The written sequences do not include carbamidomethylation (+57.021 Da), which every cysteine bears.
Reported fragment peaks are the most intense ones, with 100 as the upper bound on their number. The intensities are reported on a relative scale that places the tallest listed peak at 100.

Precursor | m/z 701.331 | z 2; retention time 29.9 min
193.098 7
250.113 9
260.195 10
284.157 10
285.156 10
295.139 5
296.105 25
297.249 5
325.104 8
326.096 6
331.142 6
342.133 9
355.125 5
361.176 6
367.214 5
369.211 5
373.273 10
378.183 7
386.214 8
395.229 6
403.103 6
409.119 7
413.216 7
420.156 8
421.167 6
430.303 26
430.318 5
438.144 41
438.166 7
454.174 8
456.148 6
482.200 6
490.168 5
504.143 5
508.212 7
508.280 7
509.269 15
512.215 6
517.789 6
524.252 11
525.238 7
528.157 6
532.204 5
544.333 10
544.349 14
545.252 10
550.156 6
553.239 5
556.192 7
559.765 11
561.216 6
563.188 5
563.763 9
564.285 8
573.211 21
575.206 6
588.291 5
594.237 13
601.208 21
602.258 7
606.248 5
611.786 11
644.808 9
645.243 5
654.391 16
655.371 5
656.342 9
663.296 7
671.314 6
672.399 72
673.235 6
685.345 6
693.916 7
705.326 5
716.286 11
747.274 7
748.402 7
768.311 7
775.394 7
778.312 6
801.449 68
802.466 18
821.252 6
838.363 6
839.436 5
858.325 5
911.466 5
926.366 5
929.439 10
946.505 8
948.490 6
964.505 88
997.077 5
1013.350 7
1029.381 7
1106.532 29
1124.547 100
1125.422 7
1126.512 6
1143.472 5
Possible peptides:
#1 GGYCYEQNGLLK [99%]
Formula: C61H92N16O20S
Theoretical neutral mass: 1400.6395 Da
Bonds covered: 8 of 11
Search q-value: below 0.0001
Source protein: Arylamine N-acetyltransferase (CCNA_01634, A0A0H3C732)
Location: 72-83
Stretches of unproven order: G1-Y3, L11-K12
What each peak is: 260.195 = y2+ | 285.156 = internal NGL | 413.216 = internal QNGL | 430.303 = y4+ | 438.144 = b4+ | 544.349 = y5+ | 573.211 = a5+ | 601.208 = b5+ | 655.371 = y6-NH3+ | 672.399 = y6+ | 801.449 = y7+ | 858.325 = b7+ | 946.505 = y8-H2O+ | 964.505 = y8+ | 1029.381 = b9+ | 1106.532 = y9-H2O+ | 1124.547 = y9+ | 1125.422 = b10-NH3+

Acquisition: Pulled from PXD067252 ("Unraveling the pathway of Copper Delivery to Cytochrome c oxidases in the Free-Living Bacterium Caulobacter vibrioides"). The sample is from Caulobacter vibrioides NA1000. Sample details: strain: NA1000; material: whole cells. Cleavage enzyme: trypsin. Recorded on timsTOF Pro.